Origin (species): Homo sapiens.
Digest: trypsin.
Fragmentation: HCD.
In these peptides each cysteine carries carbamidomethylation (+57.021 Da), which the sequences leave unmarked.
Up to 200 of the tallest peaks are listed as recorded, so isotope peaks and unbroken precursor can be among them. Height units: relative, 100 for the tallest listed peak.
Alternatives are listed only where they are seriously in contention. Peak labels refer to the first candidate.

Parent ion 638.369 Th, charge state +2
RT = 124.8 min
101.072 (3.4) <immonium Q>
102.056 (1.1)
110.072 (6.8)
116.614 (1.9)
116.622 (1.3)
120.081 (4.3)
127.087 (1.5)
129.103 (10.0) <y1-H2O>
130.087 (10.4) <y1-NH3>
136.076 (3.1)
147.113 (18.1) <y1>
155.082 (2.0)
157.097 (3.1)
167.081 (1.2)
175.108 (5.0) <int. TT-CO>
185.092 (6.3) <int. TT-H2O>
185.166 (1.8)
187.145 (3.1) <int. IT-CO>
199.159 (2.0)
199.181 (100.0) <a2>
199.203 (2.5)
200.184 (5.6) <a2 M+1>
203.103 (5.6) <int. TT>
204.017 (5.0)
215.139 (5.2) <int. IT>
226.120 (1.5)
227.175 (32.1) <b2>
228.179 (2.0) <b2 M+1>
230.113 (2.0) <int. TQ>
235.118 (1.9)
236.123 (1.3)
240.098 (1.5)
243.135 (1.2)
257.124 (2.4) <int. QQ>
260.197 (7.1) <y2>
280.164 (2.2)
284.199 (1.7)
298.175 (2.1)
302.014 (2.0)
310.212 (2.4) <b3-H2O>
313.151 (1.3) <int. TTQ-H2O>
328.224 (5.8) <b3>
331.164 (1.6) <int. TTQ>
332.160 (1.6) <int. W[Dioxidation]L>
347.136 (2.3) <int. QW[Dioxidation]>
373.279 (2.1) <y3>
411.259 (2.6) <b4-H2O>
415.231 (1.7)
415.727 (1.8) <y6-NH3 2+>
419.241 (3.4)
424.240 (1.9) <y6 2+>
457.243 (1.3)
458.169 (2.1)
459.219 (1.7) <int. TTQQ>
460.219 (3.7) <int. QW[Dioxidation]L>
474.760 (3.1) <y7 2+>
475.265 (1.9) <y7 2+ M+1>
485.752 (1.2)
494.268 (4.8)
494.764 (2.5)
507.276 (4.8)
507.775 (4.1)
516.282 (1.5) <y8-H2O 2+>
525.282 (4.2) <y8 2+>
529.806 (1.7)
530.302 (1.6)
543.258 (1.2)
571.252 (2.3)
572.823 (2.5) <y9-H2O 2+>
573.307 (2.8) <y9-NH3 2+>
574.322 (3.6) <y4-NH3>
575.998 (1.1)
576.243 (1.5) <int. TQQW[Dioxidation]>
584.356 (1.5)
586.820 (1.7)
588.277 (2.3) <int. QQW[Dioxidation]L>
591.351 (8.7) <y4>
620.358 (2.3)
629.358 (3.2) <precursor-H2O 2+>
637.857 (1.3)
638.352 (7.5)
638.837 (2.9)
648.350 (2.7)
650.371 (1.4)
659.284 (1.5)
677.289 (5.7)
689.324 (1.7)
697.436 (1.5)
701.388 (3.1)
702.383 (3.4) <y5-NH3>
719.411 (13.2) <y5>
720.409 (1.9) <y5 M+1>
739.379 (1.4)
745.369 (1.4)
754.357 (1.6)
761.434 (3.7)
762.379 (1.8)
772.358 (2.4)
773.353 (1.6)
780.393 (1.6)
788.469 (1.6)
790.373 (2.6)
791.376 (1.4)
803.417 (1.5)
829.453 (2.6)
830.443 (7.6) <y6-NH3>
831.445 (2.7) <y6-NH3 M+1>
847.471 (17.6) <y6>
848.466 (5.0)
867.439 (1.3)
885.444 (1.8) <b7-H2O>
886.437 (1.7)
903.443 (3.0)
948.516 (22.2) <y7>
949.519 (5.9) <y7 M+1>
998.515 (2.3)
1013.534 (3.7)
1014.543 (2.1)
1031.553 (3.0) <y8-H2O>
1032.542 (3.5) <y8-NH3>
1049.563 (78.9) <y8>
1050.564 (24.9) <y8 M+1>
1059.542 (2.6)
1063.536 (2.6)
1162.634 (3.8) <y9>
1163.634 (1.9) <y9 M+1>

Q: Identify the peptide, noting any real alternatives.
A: LITTQQW[Dioxidation]LIK
Certainty: 90%

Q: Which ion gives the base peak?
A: m/z 199.181 is due to a2, that is, the first 2 residues (LI), charge 1+, minus CO.

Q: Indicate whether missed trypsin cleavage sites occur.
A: Zero.

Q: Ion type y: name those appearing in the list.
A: y1, y2, y3, y4, y5, y6, y7, y8 and y9.

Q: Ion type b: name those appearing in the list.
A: b2 and b3.